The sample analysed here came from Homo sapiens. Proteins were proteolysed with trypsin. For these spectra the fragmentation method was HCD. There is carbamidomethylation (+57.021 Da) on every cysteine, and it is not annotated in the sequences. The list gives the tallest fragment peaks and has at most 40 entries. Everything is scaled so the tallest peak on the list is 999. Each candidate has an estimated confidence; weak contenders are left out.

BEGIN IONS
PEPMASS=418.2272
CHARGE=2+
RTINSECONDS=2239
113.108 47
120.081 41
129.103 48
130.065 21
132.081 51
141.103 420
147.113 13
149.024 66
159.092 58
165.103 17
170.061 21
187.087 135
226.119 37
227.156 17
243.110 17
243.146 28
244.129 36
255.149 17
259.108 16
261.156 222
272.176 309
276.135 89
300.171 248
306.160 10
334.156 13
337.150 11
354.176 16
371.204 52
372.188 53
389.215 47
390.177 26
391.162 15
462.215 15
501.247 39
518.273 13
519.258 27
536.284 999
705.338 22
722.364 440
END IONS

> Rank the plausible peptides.
IWFQNK
Confidence: secure, 99%
Close rivals: -

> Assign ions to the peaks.
120.081 (immonium F), 129.103 (y1-H2O), 147.113 (y1), 159.092 (immonium W), 243.110 (int. QN), 243.146 (y2-H2O), 244.129 (y2-NH3), 261.156 (y2), 272.176 (a2), 276.135 (int. FQ), 300.171 (b2), 306.160 (int. WF-CO), 334.156 (int. WF), 371.204 (y3-H2O), 372.188 (y3-NH3), 389.215 (y3), 390.177 (int. FQN), 462.215 (int. WFQ), 518.273 (y4-H2O), 519.258 (y4-NH3), 536.284 (y4), 705.338 (y5-NH3), 722.364 (y5)

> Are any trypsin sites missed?
It has none.